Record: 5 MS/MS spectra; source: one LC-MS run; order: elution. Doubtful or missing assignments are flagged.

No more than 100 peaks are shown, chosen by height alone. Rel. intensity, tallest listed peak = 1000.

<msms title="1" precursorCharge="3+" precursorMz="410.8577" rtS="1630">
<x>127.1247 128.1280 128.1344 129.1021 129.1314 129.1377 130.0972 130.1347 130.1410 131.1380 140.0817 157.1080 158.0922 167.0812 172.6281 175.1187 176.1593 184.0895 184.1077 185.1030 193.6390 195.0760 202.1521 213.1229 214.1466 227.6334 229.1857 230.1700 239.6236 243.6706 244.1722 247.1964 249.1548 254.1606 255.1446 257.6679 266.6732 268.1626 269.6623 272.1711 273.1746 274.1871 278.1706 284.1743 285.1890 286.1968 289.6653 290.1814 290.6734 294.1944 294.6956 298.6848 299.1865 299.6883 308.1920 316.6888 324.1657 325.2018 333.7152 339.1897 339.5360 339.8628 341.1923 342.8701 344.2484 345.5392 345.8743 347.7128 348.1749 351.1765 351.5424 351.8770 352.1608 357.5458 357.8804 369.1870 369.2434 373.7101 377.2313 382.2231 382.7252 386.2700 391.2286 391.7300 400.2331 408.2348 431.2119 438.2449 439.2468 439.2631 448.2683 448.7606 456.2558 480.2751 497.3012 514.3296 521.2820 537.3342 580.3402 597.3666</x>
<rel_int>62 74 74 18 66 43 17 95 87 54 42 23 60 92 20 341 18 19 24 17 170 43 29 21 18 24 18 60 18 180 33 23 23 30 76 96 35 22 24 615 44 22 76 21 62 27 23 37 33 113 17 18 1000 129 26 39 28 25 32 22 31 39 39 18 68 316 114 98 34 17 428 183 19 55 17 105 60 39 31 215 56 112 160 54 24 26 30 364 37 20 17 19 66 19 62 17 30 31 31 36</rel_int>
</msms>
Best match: [+229.1629]-RQT[+79.9663]PS[+79.9663]PR [0.99]
What each peak is: 127.1247: reporter ion; 128.1280: reporter ion; 128.1344: reporter ion; 129.1314: reporter ion; 129.1377: reporter ion; 130.1347: reporter ion; 130.1410: reporter ion; 131.1380: reporter ion; 157.1080: y1-H2O; 158.0922: y1-NH3; 175.1187: y1; 193.6390: b1++; 230.1700: cleaved tag; 249.1548: b2-NH3++; 254.1606: y2-H2O; 255.1446: y2-NH3; 257.6679: b2++; 272.1711: y2; 273.1746: y2 13C; 299.1865: b3-H3PO4++; 299.6883: b3-H3PO4++ 13C; 341.1923: y3-H3PO4; 347.7128: b4-H3PO4++; 348.1749: b3++; 386.2700: b1; 431.2119: b5-H3PO4++; 438.2449: y4-H3PO4; 439.2468: y4-H3PO4 13C; 497.3012: b2-NH3; 514.3296: b2; 597.3666: b3-H3PO4

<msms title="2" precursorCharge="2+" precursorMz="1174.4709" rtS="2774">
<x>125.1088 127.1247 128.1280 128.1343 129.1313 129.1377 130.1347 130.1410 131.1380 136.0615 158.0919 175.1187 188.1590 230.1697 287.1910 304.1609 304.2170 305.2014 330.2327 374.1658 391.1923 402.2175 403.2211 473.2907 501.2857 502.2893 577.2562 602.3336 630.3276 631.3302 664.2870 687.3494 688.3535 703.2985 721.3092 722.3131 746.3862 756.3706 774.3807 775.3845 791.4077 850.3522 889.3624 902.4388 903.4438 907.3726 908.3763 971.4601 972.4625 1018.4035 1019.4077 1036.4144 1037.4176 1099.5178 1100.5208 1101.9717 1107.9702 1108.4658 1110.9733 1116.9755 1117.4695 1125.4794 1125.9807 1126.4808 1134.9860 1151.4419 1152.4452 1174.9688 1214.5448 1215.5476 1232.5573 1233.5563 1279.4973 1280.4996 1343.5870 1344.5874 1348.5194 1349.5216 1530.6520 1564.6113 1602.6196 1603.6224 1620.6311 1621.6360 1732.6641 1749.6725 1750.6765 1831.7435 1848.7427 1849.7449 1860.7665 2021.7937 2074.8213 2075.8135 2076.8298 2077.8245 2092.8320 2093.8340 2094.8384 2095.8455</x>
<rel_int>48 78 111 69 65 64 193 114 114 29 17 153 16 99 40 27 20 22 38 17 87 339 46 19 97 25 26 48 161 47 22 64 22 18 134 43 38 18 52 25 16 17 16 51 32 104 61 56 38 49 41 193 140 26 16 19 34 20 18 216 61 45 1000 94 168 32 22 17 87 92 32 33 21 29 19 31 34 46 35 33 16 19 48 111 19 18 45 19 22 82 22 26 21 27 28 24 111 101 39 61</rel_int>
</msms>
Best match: [+229.1629]-GDVEGSQS[+79.9663]QDEGEGSGESER [0.99]
What each peak is: 127.1247: reporter ion; 128.1280: reporter ion; 128.1343: reporter ion; 129.1313: reporter ion; 129.1377: reporter ion; 130.1347: reporter ion; 130.1410: reporter ion; 131.1380: reporter ion; 158.0919: y1-NH3; 175.1187: y1; 230.1697: cleaved tag; 287.1910: b1; 304.1609: y2; 374.1658: y3-NH3; 391.1923: y3; 402.2175: b2; 403.2211: b2 13C; 473.2907: a3; 501.2857: b3; 502.2893: b3 13C; 577.2562: y5; 602.3336: a4; 630.3276: b4; 631.3302: b4 13C; 664.2870: y6; 687.3494: b5; 688.3535: b5 13C; 703.2985: y7-H2O; 721.3092: y7; 722.3131: y7 13C; 746.3862: a6; 756.3706: b6-H2O; 774.3807: b6; 775.3845: b6 13C; 850.3522: y8; 889.3624: y9-H2O; 902.4388: b7; 903.4438: b7 13C; 907.3726: y9; 908.3763: y9 13C; 971.4601: b8-H3PO4; 972.4625: b8-H3PO4 13C; 1018.4035: y10-H2O; 1019.4077: y10-H2O 13C; 1036.4144: y10; 1037.4176: y10 13C; 1099.5178: b9-H3PO4; 1100.5208: b9-H3PO4 13C; 1125.4794: precursor-H3PO4++; 1151.4419: y11; 1152.4452: y11 13C; 1214.5448: b10-H3PO4; 1215.5476: b10-H3PO4 13C; 1279.4973: y12; 1280.4996: y12 13C; 1343.5870: b11-H3PO4; 1344.5874: b11-H3PO4 13C; 1348.5194: y13-H3PO4; 1349.5216: y13-H3PO4 13C; 1620.6311: y16-H3PO4; 1749.6725: y17-H3PO4; 1848.7427: y18-H3PO4

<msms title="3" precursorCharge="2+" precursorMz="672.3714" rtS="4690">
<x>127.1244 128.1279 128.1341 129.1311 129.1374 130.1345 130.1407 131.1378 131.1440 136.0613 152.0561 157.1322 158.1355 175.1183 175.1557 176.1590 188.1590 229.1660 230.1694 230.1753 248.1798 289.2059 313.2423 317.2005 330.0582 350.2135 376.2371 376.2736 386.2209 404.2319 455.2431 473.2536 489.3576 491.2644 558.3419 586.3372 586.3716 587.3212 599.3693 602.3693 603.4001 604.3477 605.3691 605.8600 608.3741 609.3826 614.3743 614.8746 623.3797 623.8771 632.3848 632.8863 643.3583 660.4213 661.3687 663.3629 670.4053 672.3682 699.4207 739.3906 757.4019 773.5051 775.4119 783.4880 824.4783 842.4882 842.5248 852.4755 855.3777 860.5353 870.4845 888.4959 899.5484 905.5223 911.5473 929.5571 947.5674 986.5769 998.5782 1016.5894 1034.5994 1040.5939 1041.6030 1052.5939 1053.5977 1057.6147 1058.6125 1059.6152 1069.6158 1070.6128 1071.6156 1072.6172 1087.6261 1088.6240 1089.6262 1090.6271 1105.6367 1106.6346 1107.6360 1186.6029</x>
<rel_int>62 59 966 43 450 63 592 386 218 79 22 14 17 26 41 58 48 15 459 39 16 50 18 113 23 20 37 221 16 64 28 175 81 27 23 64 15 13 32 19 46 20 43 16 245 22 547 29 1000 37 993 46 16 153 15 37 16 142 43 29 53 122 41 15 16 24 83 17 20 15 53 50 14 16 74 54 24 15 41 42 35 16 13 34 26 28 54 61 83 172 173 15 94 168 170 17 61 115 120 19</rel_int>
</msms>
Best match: [+229.1629]-SSS[+79.9663]LGNLK[+229.1629] [0.95]; else [+229.1629]-SS[+79.9663]SLGNLK[+229.1629] [0.05]
What each peak is (first sequence): 127.1244: reporter ion; 128.1279: reporter ion; 128.1341: reporter ion; 129.1311: reporter ion; 129.1374: reporter ion; 130.1345: reporter ion; 130.1407: reporter ion; 131.1378: reporter ion; 131.1440: reporter ion; 230.1694: cleaved tag; 289.2059: a1; 317.2005: b1; 376.2371: a2; 376.2736: y1; 386.2209: b2-H2O; 404.2319: b2; 473.2536: b3-H3PO4; 489.3576: y2; 586.3372: b4-H3PO4; 586.3716: y3-NH3; 603.4001: y3; 623.3797: precursor-H3PO4++; 623.8771: precursor-H3PO4++ 13C; 643.3583: b5-H3PO4; 660.4213: y4; 663.3629: precursor-H2O++; 672.3682: precursor++; 757.4019: b6-H3PO4; 773.5051: y5; 842.5248: y6-H3PO4; 855.3777: b6; 870.4845: b7-H3PO4; 929.5571: y7-H3PO4

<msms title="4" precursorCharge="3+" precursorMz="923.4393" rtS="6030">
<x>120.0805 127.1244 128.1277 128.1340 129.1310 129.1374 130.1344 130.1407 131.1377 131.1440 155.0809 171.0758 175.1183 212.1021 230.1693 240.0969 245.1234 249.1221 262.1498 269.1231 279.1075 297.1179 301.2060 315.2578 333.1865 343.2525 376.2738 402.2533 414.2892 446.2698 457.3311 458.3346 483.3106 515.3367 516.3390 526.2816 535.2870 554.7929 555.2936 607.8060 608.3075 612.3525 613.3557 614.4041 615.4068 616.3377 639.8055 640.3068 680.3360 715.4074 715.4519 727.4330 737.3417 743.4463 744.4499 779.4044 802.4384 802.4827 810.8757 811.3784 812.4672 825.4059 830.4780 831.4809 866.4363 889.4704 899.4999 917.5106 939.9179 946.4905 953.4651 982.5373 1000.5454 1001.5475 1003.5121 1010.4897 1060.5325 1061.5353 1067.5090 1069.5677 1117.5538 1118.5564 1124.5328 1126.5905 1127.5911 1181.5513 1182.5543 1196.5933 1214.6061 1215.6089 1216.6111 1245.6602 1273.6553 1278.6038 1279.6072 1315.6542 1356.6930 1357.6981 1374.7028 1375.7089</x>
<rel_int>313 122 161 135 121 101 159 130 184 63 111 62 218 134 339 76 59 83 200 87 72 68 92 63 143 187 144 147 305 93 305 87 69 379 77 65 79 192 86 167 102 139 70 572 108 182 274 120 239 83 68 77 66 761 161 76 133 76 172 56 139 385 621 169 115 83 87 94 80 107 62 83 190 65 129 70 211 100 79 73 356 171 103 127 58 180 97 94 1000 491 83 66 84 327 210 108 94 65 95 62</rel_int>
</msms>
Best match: [+229.1629]-ATLVESSTS[+79.9663]GFTPGGGGSSVSM[+15.9949]IASR [0.45]; else [+229.1629]-ATLVESST[+79.9663]SGFTPGGGGSSVSM[+15.9949]IASR [0.40]; else [+229.1629]-ATLVESSTSGFT[+79.9663]PGGGGSSVSM[+15.9949]IASR [0.05]
What each peak is (first sequence): 120.0805: immonium F; 127.1244: reporter ion; 128.1277: reporter ion; 128.1340: reporter ion; 129.1310: reporter ion; 129.1374: reporter ion; 130.1344: reporter ion; 130.1407: reporter ion; 131.1377: reporter ion; 131.1440: reporter ion; 155.0809: internal-PG; 175.1183: y1; 212.1021: internal-PGG; 230.1693: cleaved tag; 245.1234: y2-NH3; 249.1221: internal-FT; 262.1498: y2; 269.1231: internal-PGGG; 301.2060: b1; 333.1865: y3; 402.2533: b2; 446.2698: y4; 515.3367: b3; 516.3390: b3 13C; 607.8060: y14-CH4SO++; 608.3075: y14-CH4SO++ 13C; 614.4041: b4; 615.4068: b4 13C; 616.3377: y6-CH4SO; 639.8055: y14++; 640.3068: y14++ 13C; 680.3360: y6; 715.4074: y7-CH4SO; 715.4519: a5; 743.4463: b5; 744.4499: b5 13C; 779.4044: y7; 802.4384: y8-CH4SO; 802.4827: a6; 812.4672: b6-H2O; 830.4780: b6; 831.4809: b6 13C; 866.4363: y8; 889.4704: y9-CH4SO; 899.4999: b7-H2O; 917.5106: b7; 946.4905: y10-CH4SO; 953.4651: y9; 1000.5454: b8-H2O; 1001.5475: b8-H2O 13C; 1003.5121: y11-CH4SO; 1010.4897: y10; 1060.5325: y12-CH4SO; 1061.5353: y12-CH4SO 13C; 1067.5090: y11; 1117.5538: y13-CH4SO; 1118.5564: y13-CH4SO 13C; 1124.5328: y12; 1181.5513: y13; 1182.5543: y13 13C; 1214.6061: y14-CH4SO; 1215.6089: y14-CH4SO 13C; 1216.6111: y14-CH4SO 13C2; 1278.6038: y14; 1279.6072: y14 13C; 1315.6542: y15-CH4SO

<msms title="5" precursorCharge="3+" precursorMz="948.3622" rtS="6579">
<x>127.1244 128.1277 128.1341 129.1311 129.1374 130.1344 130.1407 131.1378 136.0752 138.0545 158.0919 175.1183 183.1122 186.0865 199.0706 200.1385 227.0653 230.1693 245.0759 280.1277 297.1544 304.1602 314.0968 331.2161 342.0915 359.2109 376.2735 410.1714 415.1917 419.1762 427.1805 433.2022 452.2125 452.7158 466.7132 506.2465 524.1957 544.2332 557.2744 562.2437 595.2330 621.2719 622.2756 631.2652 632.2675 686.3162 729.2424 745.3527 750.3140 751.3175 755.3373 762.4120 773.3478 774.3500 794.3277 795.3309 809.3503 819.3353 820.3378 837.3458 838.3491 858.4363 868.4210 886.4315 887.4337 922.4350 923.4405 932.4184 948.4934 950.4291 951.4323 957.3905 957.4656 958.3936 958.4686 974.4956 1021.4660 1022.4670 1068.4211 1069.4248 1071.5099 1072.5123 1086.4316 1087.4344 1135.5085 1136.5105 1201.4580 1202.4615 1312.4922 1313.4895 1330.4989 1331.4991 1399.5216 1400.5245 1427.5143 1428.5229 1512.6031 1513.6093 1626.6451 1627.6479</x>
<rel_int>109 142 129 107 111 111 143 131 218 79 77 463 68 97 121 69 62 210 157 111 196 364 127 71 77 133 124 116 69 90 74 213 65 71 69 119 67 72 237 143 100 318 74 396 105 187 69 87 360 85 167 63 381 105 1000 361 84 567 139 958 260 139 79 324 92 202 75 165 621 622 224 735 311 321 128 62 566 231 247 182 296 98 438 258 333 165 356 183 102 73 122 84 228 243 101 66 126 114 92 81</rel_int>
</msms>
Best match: [+229.1629]-EM[+15.9949]DESLANLS[+79.9663]EDEYYS[+79.9663]EEER [0.99]
What each peak is: 127.1244: reporter ion; 128.1277: reporter ion; 128.1341: reporter ion; 129.1311: reporter ion; 129.1374: reporter ion; 130.1344: reporter ion; 130.1407: reporter ion; 131.1378: reporter ion; 136.0752: immonium Y; 158.0919: y1-NH3; 175.1183: y1; 186.0865: internal-AN; 227.0653: internal-DE-H2O; 230.1693: cleaved tag; 245.0759: internal-DE; 304.1602: y2; 331.2161: a1; 359.2109: b1; 415.1917: y3-H2O; 433.2022: y3; 506.2465: b2; 544.2332: y4-H2O; 557.2744: b3-CH4SO; 562.2437: y4; 621.2719: b3; 622.2756: b3 13C; 631.2652: y5-H3PO4; 632.2675: y5-H3PO4 13C; 686.3162: b4-CH4SO; 729.2424: y5; 750.3140: b4; 751.3175: b4 13C; 773.3478: b5-CH4SO; 774.3500: b5-CH4SO 13C; 794.3277: y6-H3PO4; 795.3309: y6-H3PO4 13C; 809.3503: a5; 819.3353: b5-H2O; 820.3378: b5-H2O 13C; 837.3458: b5; 838.3491: b5 13C; 886.4315: b6-CH4SO; 887.4337: b6-CH4SO 13C; 922.4350: a6; 923.4405: a6 13C; 932.4184: b6-H2O; 950.4291: b6; 951.4323: b6 13C; 957.3905: y7-H3PO4; 957.4656: b7-CH4SO; 958.3936: y7-H3PO4 13C; 958.4686: b7-CH4SO 13C; 1021.4660: b7; 1022.4670: b7 13C; 1071.5099: b8-CH4SO; 1072.5123: b8-CH4SO 13C; 1086.4316: y8-H3PO4; 1087.4344: y8-H3PO4 13C; 1135.5085: b8; 1136.5105: b8 13C; 1201.4580: y9-H3PO4; 1202.4615: y9-H3PO4 13C; 1330.4989: y10-H3PO4; 1331.4991: y10-H3PO4 13C

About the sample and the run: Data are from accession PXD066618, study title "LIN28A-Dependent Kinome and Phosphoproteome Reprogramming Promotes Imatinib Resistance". The specimen is from Homo sapiens. The digest was prepared with trypsin. Mass spectrometer: Q Exactive Plus. Fragmentation method: HCD.